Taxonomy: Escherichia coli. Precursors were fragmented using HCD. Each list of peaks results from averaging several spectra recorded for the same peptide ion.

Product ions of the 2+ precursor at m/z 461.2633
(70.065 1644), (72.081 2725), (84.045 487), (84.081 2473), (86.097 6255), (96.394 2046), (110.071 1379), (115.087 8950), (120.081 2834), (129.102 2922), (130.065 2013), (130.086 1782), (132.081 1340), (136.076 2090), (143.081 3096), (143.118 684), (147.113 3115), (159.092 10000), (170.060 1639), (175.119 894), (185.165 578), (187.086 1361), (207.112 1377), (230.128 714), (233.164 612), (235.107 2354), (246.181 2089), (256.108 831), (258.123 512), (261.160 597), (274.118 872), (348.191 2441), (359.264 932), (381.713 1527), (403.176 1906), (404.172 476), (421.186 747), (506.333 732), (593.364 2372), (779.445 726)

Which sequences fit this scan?
AAWSFLVK
Certainty: 99%

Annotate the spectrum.
imm. V 72.081
imm. K-NH3 84.081
imm. L/I 86.097
a2 115.087
imm. F 120.081
y1-H2O 129.102
y1-NH3 130.086
b2 143.081
y1 147.113
imm. W 159.092
internal-SF-CO 207.112
internal-AW-CO 230.128
internal-FL-CO 233.164
internal-SF 235.107
y2 246.181
internal-WS-H2O 256.108
internal-AW 258.123
internal-FL 261.160
internal-WS 274.118
internal-SFL 348.191
y3 359.264
y6-NH3++ 381.713
internal-WSF-H2O 403.176
internal-WSF 421.186
y4 506.333
y5 593.364
y6 779.445

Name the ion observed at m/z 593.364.
You are looking at y5 at m/z 593.364, which corresponds to the last 5 residues (SFLVK), charge 1+.

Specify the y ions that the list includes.
y1, y2, y3, y4, y5 and y6.